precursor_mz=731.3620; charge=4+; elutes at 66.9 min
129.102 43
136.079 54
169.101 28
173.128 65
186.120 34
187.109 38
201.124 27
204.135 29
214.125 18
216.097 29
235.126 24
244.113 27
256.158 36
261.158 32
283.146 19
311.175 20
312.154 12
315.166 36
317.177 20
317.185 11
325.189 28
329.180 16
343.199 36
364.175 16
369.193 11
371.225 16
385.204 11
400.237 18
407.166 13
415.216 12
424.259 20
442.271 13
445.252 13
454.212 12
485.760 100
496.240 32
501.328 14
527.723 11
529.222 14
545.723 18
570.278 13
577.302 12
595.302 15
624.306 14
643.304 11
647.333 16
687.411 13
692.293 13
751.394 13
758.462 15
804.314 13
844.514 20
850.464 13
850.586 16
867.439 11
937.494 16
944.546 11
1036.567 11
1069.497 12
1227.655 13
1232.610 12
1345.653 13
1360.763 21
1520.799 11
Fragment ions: 204.135 y2; 261.158 y3; 1227.655 y10; 201.124 b2; 129.102 y1-H2O; 187.109 y2-NH3; 173.128 a2
Proposed peptide: TVYANPGTEGSIVNYEKRYENYIGGK
Assignment confidence: 60%
Also possible: none close
Measured neutral mass: 2921.419 Da

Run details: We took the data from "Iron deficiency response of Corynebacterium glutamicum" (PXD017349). The sample originates from Corynebacterium glutamicum ATCC 13032. Experimental condition: strain: ATCC 13032; genotype: wild type; material: cells; medium: glucose minimal medium; time: late exponential phase; treatment: regular iron; dose: 36 µM iron. Protease for the digest: trypsin. Spectrometer: TripleTOF 6600.